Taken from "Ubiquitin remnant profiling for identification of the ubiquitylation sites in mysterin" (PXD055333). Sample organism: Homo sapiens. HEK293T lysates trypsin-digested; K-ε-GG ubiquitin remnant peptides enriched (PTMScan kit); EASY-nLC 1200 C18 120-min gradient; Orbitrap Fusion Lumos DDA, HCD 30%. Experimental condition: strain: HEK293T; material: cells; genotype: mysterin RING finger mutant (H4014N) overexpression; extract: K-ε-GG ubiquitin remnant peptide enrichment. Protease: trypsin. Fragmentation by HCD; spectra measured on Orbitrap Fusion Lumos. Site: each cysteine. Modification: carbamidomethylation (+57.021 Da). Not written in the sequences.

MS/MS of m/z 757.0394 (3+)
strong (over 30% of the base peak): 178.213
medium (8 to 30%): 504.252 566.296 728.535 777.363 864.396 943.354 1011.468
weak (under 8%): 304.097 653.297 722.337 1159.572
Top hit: AALSK[GG]DPGTGFVFSCLSGQGR (90%)
Modifications: a diglycine remnant of ubiquitin on K5
Molecular formula: C97H153N29O32S
Calculated monoisotopic mass: 2268.0957 Da
Bonds covered: 5 of 20
Protein: Paladin (PALD1, Q9ULE6)
Measured neutral mass: 2268.096 Da
Order not shown by the fragments: A1-F11, C15-L16, S17-R21
Assigned peaks:
1011.468,y9+
864.396,y8+
777.363,y7+
504.252,y5+
1159.572,b11+